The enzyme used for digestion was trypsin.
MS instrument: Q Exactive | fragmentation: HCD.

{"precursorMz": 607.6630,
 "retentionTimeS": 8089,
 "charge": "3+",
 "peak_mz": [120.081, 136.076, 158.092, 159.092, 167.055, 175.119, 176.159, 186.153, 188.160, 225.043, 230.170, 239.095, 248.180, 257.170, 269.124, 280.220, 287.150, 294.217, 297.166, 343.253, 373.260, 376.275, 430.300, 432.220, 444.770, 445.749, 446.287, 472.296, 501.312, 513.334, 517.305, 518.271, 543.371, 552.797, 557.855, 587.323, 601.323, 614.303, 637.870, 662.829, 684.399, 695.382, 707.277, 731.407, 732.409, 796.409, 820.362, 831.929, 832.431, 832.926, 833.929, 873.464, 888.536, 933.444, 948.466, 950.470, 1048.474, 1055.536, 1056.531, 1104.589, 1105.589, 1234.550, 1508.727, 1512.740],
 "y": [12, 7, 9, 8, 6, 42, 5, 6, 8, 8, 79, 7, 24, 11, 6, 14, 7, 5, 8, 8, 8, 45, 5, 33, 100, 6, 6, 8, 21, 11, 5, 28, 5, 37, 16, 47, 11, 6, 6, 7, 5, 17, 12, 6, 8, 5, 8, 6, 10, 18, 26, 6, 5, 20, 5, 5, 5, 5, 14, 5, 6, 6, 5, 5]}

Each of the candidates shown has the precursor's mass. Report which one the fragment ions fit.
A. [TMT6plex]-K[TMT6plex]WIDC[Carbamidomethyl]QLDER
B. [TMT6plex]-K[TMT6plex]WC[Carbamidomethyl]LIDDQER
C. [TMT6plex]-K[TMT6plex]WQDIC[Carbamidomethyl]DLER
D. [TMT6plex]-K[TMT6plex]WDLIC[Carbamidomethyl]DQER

Choice D ([TMT6plex]-K[TMT6plex]WDLIC[Carbamidomethyl]DQER). How many b and y ions does each candidate match? 6 for A, 7 for B, 4 for C and 14 for D.

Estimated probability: 99%
Peak annotations: 444.770: b3^2+, 230.170: cleaved tag, 175.119: y1, 432.220: y3, 501.312: b4^2+, 933.444: y7, 695.382: b7^2+, 557.855: b5^2+, 707.277: y5, 158.092: y1-NH3, 159.092: imm W, 820.362: y6, 1234.550: y9, 637.870: b6^2+, 888.536: b3, 1048.474: y8, 294.217: b1^2+